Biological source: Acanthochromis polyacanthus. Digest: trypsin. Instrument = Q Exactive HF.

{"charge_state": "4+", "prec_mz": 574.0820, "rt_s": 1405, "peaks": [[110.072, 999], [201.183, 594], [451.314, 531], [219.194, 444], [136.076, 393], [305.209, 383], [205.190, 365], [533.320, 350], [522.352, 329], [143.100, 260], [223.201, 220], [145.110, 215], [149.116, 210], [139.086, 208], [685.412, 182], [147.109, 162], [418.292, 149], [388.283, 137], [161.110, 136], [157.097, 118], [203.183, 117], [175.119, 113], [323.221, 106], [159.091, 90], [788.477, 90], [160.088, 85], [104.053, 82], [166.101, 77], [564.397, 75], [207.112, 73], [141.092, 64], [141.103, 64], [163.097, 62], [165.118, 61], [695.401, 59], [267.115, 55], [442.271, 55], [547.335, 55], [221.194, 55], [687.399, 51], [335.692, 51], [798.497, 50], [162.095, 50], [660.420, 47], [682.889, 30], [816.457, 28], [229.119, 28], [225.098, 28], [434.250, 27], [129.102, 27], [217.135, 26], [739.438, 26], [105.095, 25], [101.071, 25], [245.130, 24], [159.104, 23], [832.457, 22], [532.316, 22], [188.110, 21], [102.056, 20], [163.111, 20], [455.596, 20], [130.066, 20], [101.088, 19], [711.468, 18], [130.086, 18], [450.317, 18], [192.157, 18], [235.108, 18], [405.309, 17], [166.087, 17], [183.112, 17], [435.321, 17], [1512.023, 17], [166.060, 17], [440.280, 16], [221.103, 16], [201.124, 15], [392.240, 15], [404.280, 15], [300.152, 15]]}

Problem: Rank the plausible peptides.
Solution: [iTRAQ8plex]-LDHK[iTRAQ8plex]FDLMYAK[iTRAQ8plex]
Conf.: 0.99
Runners-up: none close

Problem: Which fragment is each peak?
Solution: y1+ at 451.314 | y2+ at 522.352 | y3+ at 685.412 | y4+ at 816.457 | b1+ at 418.292 | b2+ at 533.320 | b3++ at 335.692 | b6++ at 682.889 | b6+++ at 455.596 | b7++ at 739.438 | internal-K[iTRAQ8plex]FD at 695.401 | internal-DHK[iTRAQ8plex]F at 832.457 | Imm-M at 104.053 | Imm-H at 110.072 | Imm-Y at 136.076 | intact tag at 305.209

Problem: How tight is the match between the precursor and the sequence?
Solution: Error in ppm: -3.5 (calculated m/z 574.0840).

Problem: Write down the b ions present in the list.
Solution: b1, b2, b3, b6 and b7.